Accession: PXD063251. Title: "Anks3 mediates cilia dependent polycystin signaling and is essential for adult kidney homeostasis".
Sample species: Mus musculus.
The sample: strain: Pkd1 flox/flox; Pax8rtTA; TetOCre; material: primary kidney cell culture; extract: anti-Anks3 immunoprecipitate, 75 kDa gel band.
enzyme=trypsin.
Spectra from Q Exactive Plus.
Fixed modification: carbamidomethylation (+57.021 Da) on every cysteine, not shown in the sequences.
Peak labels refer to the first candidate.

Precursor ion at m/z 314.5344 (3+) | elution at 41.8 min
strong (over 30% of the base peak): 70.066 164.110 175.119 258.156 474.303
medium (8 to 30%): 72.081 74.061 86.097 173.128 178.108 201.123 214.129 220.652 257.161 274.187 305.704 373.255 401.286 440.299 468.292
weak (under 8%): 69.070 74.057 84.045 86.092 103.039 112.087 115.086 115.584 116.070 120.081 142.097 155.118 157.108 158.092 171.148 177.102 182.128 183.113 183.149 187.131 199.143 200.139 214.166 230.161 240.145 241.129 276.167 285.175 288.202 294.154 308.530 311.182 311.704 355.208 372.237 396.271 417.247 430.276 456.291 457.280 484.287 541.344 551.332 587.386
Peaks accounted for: 175.119 -> y1; 274.187 -> y2; 373.255 -> y3; 187.131 -> y3^2; 474.303 -> y4; 587.386 -> y5; 258.156 -> b2; 355.208 -> b3; 178.108 -> b3^2; 468.292 -> b4; 285.175 -> b5^2; 157.108 -> y1-H2O; 158.092 -> y1-NH3; 257.161 -> y2-NH3; 456.291 -> y4-H2O; 457.280 -> y4-NH3; 240.145 -> b2-H2O; 241.129 -> b2-NH3; 551.332 -> b5-H2O; 276.167 -> b5-H2O^2; 230.161 -> a2; 440.299 -> a4; 308.530 -> parent-H2O^3; 171.148 -> VV-CO internal; 173.128 -> TV-CO internal; 183.113 -> TV-H2O internal; 199.143 -> VV internal; 201.123 -> TV internal; 70.066 -> immonium P; 72.081 -> immonium V; 74.061 -> immonium T; 86.097 -> immonium L/I; 112.087 -> immonium R-NH3
What it could be:
  RTPITVVR, near certain, 99%
PTMs: none
Chemical formula: C41H76N14O11
Theoretical neutral mass: 940.5818 Da
Share of listed intensity explained: 72%
Cleavages seen: 6 of 7
Stretches of unproven order: R1-T2